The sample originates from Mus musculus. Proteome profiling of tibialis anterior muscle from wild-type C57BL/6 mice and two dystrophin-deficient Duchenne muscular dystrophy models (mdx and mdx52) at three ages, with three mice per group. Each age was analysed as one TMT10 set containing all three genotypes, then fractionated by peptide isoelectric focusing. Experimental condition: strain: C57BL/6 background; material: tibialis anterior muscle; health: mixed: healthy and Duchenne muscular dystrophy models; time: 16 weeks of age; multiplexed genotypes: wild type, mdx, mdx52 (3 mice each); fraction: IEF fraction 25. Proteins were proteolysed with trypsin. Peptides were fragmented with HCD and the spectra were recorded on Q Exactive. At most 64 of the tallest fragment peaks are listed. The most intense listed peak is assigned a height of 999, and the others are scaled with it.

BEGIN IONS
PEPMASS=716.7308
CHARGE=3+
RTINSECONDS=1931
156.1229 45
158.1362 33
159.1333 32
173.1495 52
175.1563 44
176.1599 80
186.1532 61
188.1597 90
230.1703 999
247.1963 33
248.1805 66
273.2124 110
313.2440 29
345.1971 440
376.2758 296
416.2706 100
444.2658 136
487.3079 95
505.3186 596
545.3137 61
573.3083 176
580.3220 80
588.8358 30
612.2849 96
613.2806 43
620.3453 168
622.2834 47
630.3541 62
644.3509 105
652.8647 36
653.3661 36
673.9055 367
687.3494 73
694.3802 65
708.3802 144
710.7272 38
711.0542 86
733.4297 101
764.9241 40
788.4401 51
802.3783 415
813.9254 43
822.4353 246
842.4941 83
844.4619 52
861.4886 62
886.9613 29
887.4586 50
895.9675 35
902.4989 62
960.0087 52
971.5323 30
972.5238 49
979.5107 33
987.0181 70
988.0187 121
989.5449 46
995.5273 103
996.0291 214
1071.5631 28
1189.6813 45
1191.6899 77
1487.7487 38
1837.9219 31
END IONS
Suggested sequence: [TMT6plex]-DVENDK[TMT6plex]QQLDEK[TMT6plex]
P(correct): 0.99
PTMs: a TMT 6/10/11-plex tag on the N-terminus, a TMT 6/10/11-plex tag on K6 and a TMT 6/10/11-plex tag on K12
Formula: C83[13C]12H157N20[15N]3O32
Monoisotopic mass: 2147.1679 Da
Backbone bonds with an ion: 11 of 11
Taxon: Mus musculus
Residues the ladder does not order: none
Peak annotations: intact tag (230.1703) | y2 (505.3186) | b1 (345.1971) | b5 (802.3783) | y7 2+ (673.9055) | y1 (376.2758) | b10 2+ (822.4353) | b3 (573.3083) | y3 (620.3453) | b8 2+ (708.3802) | b2 (444.2658) | b7 2+ (644.3509) | y4 (733.4297) | a2 (416.2706) | y2-H2O (487.3079) | precursor-NH3 3+ (711.0542) | b6 2+ (580.3220) | b4 (687.3494) | y5 (861.4886) | y11 2+ (902.4989) | a3 (545.3137) | y5-NH3 (844.4619) | y9 2+ (788.4401) | b11 2+ 13C (887.4586) | y6-NH3 (972.5238) | y6 (989.5449) | b10-NH3 2+ (813.9254) | b9 2+ (764.9241) | precursor-H2O 3+ (710.7272) | y6-H2O (971.5323) | b11 2+ (886.9613)